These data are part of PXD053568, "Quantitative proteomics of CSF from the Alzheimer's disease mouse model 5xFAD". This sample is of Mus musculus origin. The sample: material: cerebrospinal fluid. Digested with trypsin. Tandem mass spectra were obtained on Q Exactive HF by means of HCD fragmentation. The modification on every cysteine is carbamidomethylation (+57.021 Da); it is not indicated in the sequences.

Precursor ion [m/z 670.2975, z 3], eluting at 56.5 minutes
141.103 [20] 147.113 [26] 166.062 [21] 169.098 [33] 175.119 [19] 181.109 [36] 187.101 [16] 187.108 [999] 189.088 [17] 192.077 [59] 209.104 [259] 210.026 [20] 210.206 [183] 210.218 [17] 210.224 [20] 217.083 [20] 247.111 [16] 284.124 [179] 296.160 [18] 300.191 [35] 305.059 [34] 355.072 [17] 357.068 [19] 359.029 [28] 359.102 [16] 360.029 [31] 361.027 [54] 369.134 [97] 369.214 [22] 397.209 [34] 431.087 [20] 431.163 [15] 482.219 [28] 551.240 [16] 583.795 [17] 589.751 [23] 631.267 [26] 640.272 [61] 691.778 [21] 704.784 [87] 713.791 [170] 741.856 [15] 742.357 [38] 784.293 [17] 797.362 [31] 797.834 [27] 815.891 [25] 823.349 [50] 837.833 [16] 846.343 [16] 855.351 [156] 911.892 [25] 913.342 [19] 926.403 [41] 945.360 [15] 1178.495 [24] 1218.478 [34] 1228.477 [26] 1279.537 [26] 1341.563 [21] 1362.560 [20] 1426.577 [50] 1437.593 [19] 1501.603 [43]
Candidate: AHCLSEVEHDTM(ox)PADLPA
Conf.: 99%
Could also be: n/a
Molecular formula: C83H129N23O31S2 | Calculated monoisotopic mass: 2007.8666 Da | Precursor error: +2.0 ppm | Intensity explained: 70% | Bond coverage: 11 of 17 | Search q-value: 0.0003 | Precursor neutral mass: 2007.871 Da | Specificity: one end was not made by the enzyme
Assigned peaks:
141.103 [20](none) 147.113 [26](none) 166.062 [21](none) 169.098 [33](y2-H2O) 175.119 [19](none) 181.109 [36](a2) 187.101 [16](none) 187.108 [999](y2) 189.088 [17](internal SE-CO) 192.077 [59](none) 209.104 [259](b2) 210.026 [20](none) 210.206 [183](none) 210.218 [17](none) 210.224 [20](none) 217.083 [20](internal SE) 247.111 [16](none) 284.124 [179](internal PAD) 296.160 [18](none) 300.191 [35](y3) 305.059 [34](none) 355.072 [17](none) 357.068 [19](none) 359.029 [28](none) 359.102 [16](none) 360.029 [31](none) 361.027 [54](none) 369.134 [97](b3) 369.214 [22](none) 397.209 [34](y4-H2O) 431.087 [20](none) 431.163 [15](internal M(ox)PAD) 482.219 [28](b4) 551.240 [16](b5-H2O) 583.795 [17](none) 589.751 [23](b10 2+) 631.267 [26](b11-H2O 2+) 640.272 [61](b11 2+) 691.778 [21](none) 704.784 [87](b12-H2O 2+) 713.791 [170](b12 2+) 741.856 [15](none) 742.357 [38](none) 784.293 [17](none) 797.362 [31](b7) 797.834 [27](b14 2+) 815.891 [25](none) 823.349 [50](none) 837.833 [16](none) 846.343 [16](b15-H2O 2+) 855.351 [156](b15 2+) 911.892 [25](b16 2+) 913.342 [19](none) 926.403 [41](b8) 945.360 [15](none) 1178.495 [24](b10) 1218.478 [34](none) 1228.477 [26](none) 1279.537 [26](b11) 1341.563 [21](none) 1362.560 [20](none) 1426.577 [50](b12) 1437.593 [19](none) 1501.603 [43](none)